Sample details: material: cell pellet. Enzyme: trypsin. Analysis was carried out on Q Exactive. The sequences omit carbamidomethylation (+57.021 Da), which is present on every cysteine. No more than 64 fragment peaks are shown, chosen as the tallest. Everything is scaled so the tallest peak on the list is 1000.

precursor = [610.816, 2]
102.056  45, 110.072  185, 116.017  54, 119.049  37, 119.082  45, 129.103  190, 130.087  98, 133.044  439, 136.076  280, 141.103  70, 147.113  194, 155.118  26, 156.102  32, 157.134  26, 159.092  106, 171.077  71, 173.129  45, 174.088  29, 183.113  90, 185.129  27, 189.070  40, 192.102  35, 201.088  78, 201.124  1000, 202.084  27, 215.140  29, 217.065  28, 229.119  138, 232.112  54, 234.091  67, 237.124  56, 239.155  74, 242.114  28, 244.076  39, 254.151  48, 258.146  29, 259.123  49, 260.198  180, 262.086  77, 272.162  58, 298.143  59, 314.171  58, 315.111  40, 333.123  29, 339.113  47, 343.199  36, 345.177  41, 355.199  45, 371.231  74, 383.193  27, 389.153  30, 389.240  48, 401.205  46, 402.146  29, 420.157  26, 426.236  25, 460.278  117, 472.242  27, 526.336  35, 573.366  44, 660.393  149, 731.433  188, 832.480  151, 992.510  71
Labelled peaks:
147.113: y1
260.198: y2
389.240: y3
460.278: y4
573.366: y5
660.393: y6
731.433: y7
832.480: y8
992.510: y9
229.119: b2
389.153: b3
129.103: y1-H2O
130.087: y1-NH3
371.231: y3-H2O
201.124: a2
157.134: int. LA-CO
185.129: int. LA
201.088: int. AE
234.091: int. CT-CO
244.076: int. CT-H2O
254.151: int. ASL-H2O
262.086: int. CT
272.162: int. ASL
314.171: int. LAE
315.111: int. CTA-H2O
333.123: int. CTA
343.199: int. ASLA
401.205: int. SLAE
420.157: int. CTAS
102.056: immonium E
133.044: immonium C(cam)
Plausible peptides:
- DLCTASLAELK, 99%
Modifications: only the fixed ones
Calculated monoisotopic mass: 1219.6118 Da
Bonds covered: 9 of 10
Protein: Glutamyl-tRNA(Gln) amidotransferase subunit A (gatA, A0AA87TEE6)
Precursor neutral mass: 1219.617 Da
Residues the ladder does not order: D1-L2